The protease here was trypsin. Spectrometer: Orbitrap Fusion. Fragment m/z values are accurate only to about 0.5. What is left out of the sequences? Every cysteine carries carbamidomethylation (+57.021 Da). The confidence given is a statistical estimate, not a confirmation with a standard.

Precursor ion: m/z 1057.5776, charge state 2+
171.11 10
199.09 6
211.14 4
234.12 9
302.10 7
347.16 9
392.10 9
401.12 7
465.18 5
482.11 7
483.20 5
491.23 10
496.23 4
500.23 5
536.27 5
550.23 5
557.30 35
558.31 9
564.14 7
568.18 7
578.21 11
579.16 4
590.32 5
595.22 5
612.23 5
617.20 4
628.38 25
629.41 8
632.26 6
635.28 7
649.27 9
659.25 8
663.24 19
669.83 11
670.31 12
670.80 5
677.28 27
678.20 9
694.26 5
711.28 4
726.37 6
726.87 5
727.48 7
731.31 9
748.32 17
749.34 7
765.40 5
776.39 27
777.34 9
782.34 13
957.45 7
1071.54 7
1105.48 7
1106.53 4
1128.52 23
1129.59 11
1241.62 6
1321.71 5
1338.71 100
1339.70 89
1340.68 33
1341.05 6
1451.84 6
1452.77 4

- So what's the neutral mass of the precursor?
  It comes to 2113.141 Da, via (m/z − 1.00728) × 2.

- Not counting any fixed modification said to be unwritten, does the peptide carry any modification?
  No reportable modification.

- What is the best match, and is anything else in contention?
  - VVGEDYLPLGNTEVAPIISK (prob. 99%)

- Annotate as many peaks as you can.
  * 171.11 = a2
* 199.09 = b2
* 234.12 = y2
* 347.16 = y3
* 482.11 = b5-H2O
* 500.23 = b5
* 536.27 = y10 2+
* 557.30 = y5
* 558.31 = y5 isotope
* 628.38 = y6
* 629.41 = y6 isotope
* 635.28 = a6
* 663.24 = b6
* 670.31 = y13 2+
* 726.37 = y14 2+
* 727.48 = y7
* 748.32 = a7
* 776.39 = b7
* 777.34 = b7 isotope
* 957.45 = y9
* 1071.54 = y10
* 1128.52 = y11
* 1129.59 = y11 isotope
* 1321.71 = y13-NH3
* 1338.71 = y13
* 1339.70 = y13 isotope
* 1451.84 = y14
* 1452.77 = y14 isotope

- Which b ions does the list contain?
  b2, b5, b6 and b7.

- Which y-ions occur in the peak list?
  y2, y3, y5, y6, y7, y9, y10, y11, y13 and y14.

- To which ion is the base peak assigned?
  The signal at m/z 1338.71 is annotated y13: the last 13 residues (PLGNTEVAPIISK), charge 1+.

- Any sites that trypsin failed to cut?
  None were missed.